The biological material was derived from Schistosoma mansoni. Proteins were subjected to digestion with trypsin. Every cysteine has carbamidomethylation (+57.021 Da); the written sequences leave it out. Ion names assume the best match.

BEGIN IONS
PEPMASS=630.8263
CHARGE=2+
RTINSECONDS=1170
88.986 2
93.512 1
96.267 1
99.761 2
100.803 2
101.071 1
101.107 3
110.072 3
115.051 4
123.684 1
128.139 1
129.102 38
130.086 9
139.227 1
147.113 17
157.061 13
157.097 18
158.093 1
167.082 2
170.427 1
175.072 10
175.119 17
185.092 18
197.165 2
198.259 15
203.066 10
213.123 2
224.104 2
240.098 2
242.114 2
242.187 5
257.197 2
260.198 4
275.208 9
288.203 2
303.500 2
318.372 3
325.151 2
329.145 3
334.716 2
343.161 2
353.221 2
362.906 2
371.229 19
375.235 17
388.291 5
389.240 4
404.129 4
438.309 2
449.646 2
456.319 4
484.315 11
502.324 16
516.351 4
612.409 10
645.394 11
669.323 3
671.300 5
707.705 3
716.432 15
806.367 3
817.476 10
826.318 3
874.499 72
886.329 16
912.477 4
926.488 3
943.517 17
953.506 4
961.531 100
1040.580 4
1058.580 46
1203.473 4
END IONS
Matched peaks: 101.071 is Q immonium, 101.107 is K immonium, 129.102 is y1-H2O+, 130.086 is y1-NH3+, 147.113 is y1+, 157.097 is int PS-CO, 167.082 is int PS-H2O, 175.072 is a2+, 185.092 is int PS, 203.066 is b2+, 224.104 is int PSG-H2O, 242.114 is int PSG, 242.187 is int LK, 257.197 is y2-H2O+, 275.208 is y2+, 329.145 is int AEQ, 343.161 is int PSGT, 388.291 is y3+, 516.351 is y4+, 645.394 is y5+, 716.432 is y6+, 817.476 is y7+, 874.499 is y8+, 943.517 is y9-H2O+, 961.531 is y9+, 1040.580 is y10-H2O+, 1058.580 is y10+
Proposed sequence: SDPSGTAEQLKK
Posterior probability: 0.99
Could also be: nothing close
Modified residues: none; Mass error: +1.8 ppm; Backbone bonds with an ion: 10 of 11; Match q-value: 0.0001; Neutral mass: 1259.638 Da